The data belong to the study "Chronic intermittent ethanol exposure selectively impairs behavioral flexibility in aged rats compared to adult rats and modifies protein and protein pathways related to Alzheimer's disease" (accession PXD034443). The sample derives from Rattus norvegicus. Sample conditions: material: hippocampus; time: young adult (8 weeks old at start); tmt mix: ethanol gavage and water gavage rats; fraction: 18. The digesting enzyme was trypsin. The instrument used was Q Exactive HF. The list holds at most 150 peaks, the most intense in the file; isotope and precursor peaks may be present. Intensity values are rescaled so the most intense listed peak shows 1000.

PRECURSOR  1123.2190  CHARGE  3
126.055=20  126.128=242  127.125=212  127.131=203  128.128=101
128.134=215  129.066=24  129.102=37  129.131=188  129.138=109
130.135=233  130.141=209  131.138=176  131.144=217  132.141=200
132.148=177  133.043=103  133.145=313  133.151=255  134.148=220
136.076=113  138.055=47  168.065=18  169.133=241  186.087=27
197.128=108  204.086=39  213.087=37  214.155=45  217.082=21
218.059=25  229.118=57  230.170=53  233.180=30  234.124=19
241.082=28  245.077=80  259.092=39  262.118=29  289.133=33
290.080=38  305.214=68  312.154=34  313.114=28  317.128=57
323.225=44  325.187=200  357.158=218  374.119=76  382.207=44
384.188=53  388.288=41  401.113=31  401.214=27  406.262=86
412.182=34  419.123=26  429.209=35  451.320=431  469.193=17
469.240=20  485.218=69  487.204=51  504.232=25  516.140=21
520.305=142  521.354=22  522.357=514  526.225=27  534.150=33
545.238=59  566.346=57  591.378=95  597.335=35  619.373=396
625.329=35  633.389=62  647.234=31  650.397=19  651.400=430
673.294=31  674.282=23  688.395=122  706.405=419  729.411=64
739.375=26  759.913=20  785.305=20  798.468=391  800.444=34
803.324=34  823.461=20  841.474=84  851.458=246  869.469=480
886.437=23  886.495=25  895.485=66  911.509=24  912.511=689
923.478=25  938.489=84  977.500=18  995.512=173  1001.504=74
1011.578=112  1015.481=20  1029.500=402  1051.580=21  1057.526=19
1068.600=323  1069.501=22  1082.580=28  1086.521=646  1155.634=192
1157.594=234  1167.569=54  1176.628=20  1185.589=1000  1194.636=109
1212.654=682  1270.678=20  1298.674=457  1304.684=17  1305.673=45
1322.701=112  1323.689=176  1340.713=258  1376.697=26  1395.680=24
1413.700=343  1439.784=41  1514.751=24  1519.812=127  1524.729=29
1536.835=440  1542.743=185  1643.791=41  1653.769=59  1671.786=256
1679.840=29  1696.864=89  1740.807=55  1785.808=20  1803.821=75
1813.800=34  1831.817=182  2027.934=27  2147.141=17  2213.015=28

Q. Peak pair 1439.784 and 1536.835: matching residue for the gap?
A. gap=97.051; residue=proline (P); residue mass=97.053

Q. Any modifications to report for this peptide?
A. Yes. To be listed: a TMTpro tag on the N-terminus, carbamidomethylation on C6, carbamidomethylation on C13 and a TMTpro tag on K25.

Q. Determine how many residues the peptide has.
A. It contains 25 residues.

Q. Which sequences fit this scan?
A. {"[+304.2071]-TNVSYC[+57.0215]GVLDEEC[+57.0215]PVQGSGVNFEAK[+304.2071]": "secure"}

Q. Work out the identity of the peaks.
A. y1 at 451.320; y2 at 522.357; y3 at 651.400; y4 at 798.468; y5 at 912.511; y6 at 1011.578; y7 at 1068.600; y8 at 1155.634; y9 at 1212.654; y10 at 1340.713; y11 at 1439.784; y12 at 1536.835; y13 at 1696.864; b1 at 406.262; b2 at 520.305; b3 at 619.373; b4 at 706.405; b5 at 869.469; b6 at 1029.500; b7 at 1086.521; b8 at 1185.589; b9 at 1298.674; b10 at 1413.700; b11 at 1542.743; b12 at 1671.786; b13 at 1831.817; b15 at 2027.934; b17 at 2213.015; y3-18 at 633.389; y5-17 at 895.485; y7-17 at 1051.580; y9-18 at 1194.636; y10-18 at 1322.701; y10-17 at 1323.689; y12-17 at 1519.812; y12-18(2+) at 759.913; y13-17 at 1679.840; b4-18 at 688.395; b5-18 at 851.458; b7-17 at 1069.501; b8-18 at 1167.569; b10-18 at 1395.680; b11-18 at 1524.729; b12-18 at 1653.769; b13-18 at 1813.800; a3 at 591.378; a5 at 841.474; a6 at 1001.504; a8 at 1157.594; a9 at 1270.678; a11 at 1514.751; a12 at 1643.791; a13 at 1803.821; internal PV-28 at 169.133; internal QG at 186.087; internal PV at 197.128; internal DE-28 at 217.082; internal C[+57.0215]G at 218.059; internal LD at 229.118; internal NF-28 at 234.124; internal EE-18 at 241.082; internal DE at 245.077; internal EE at 259.092; internal NF at 262.118; internal EC[+57.0215] at 290.080; internal C[+57.0215]GV at 317.128; internal PVQ at 325.187; internal C[+57.0215]PV at 357.158; internal DEE at 374.119; internal PVQG at 382.207; internal EEC[+57.0215]-18 at 401.113; internal EEC[+57.0215] at 419.123; internal PVQGS at 469.240; internal C[+57.0215]PVQ at 485.218; internal LDEE at 487.204; internal DEEC[+57.0215] at 534.150; immonium C(cam) at 133.043; immonium Y at 136.076; whole tag at 305.214; reporter ion at 126.128; reporter ion at 127.125; reporter ion at 127.131; reporter ion at 128.128; reporter ion at 128.134; reporter ion at 129.131; reporter ion at 129.138; reporter ion at 130.135; reporter ion at 130.141; reporter ion at 131.138; reporter ion at 131.144; reporter ion at 132.141; reporter ion at 132.148; reporter ion at 133.145; reporter ion at 133.151; reporter ion at 134.148

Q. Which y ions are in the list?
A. y1, y2, y3, y4, y5, y6, y7, y8, y9, y10, y11, y12 and y13.

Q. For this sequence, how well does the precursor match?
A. Error in ppm: -0.2 (calculated m/z 1123.2192).